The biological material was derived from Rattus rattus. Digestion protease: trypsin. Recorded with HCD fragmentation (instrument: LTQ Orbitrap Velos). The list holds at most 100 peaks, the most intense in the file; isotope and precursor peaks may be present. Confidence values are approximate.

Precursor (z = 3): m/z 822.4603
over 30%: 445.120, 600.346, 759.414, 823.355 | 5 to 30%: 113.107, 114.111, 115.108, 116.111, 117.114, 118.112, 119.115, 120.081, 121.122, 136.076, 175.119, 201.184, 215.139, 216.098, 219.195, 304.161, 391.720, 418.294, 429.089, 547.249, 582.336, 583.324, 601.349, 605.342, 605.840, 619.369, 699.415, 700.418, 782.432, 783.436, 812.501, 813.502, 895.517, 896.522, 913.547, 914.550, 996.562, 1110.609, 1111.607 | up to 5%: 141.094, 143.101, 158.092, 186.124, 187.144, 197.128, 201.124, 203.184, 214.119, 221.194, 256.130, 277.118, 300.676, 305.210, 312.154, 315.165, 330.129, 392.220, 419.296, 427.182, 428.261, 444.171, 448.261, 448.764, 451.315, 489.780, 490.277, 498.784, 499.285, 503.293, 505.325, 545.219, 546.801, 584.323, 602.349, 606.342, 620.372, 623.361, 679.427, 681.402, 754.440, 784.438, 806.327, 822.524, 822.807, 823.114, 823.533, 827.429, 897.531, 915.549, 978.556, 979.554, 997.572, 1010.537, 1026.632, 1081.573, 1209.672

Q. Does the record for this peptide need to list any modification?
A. Yes. To be listed: an iTRAQ 8-plex tag on the N-terminus.

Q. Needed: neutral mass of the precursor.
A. Applying (m/z − 1.00728) × 3 yields 2464.359 Da.

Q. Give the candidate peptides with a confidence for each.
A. (+304.21)-LSNYLTNVDDITLVPGTLGR, 0.90

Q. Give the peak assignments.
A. 175.119 (y(1)), 503.293 (y(5)), 600.346 (y(6)), 300.676 (y(6) 2+), 699.415 (y(7)), 812.501 (y(8)), 913.547 (y(9)), 1026.632 (y(10)), 418.294 (b(1)), 505.325 (b(2)), 619.369 (b(3)), 782.432 (b(4)), 895.517 (b(5)), 996.562 (b(6)), 1110.609 (b(7)), 1209.672 (b(8)), 158.092 (y(1)-NH3), 428.261 (y(4)-H2O), 582.336 (y(6)-H2O), 583.324 (y(6)-NH3), 681.402 (y(7)-H2O), 978.556 (b(6)-H2O), 754.440 (a(4)), 186.124 (int NV-CO), 187.144 (int LT-CO), 197.128 (int VP), 214.119 (int NV), 215.139 (int LT), 216.098 (int TN), 256.130 (int PGT), 315.165 (int TNV), 330.129 (int VDD), 444.171 (int NVDD), 136.076 (immonium Y), 305.210 (whole tag), 113.107 (tag reporter), 114.111 (tag reporter), 115.108 (tag reporter), 116.111 (tag reporter), 117.114 (tag reporter), 118.112 (tag reporter), 119.115 (tag reporter), 121.122 (tag reporter), 419.296 (b(1) isotope), 584.323 (y(6)-NH3 isotope), 601.349 (y(6) isotope), 602.349 (y(6) 2nd isotope), 620.372 (b(3) isotope), 700.418 (y(7) isotope), 783.436 (b(4) isotope), 784.438 (b(4) 2nd isotope), 813.502 (y(8) isotope), 896.522 (b(5) isotope), 897.531 (b(5) 2nd isotope), 914.550 (y(9) isotope), 915.549 (y(9) 2nd isotope), 979.554 (b(6)-H2O isotope), 997.572 (b(6) isotope), 1111.607 (b(7) isotope)

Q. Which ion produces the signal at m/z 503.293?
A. Ion: y(5). m/z: 503.293. Corresponds to the last 5 residues (GTLGR), charge 1+.

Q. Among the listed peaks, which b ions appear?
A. b1, b2, b3, b4, b5, b6, b7 and b8.

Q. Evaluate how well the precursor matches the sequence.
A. Calculation gives m/z 822.4566, hence an error of +4.5 ppm.